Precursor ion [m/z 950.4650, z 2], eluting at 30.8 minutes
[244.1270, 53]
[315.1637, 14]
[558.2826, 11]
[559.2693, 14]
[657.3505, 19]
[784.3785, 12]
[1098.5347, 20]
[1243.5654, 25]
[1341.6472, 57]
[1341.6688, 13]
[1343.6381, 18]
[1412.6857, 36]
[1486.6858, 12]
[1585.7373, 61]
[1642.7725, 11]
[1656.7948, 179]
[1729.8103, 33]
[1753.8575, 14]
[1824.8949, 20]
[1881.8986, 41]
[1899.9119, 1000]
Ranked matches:
1) AVSTEAPEKQSDVKDAPAG	confident
Chemical formula: C79H130N22O32 | Monoisotopic mass: 1898.9222 Da | Mass error: -3.5 ppm | Bonds covered: 10 of 18 | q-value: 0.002 | Protein match: Secreted protein (perm-2, O44145) | Organism: Caenorhabditis elegans | Measured neutral mass: 1898.915 Da | Residues whose order the peaks leave open: A1-V2, T4-E5, P7-D12, K14-D15
Fragment annotation: y3 = 244.1270, y4 = 315.1637, y6 = 558.2826, b6 = 559.2693, y7 = 657.3505, b15-H2O++ = 784.3785, y11-NH3 = 1098.5347, b12 = 1243.5654, y13 = 1341.6688, y14 = 1412.6857, b15 = 1585.7373, y16 = 1642.7725, b16 = 1656.7948, y17 = 1729.8103, b17 = 1753.8575, b18 = 1824.8949, precursor = 1899.9119

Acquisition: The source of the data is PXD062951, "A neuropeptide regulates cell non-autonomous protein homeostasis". Taxon: Caenorhabditis elegans. The sample: material: whole worms (adult hermaphrodites); time: day 2 of adulthood; medium: liquid culture with E. coli OP50; extract: methanol/water/acetic acid peptide extract, delipidated, size-excluded, C18 desalted. The peptides were analyzed without enzymatic digestion. The instrument used was Q Exactive.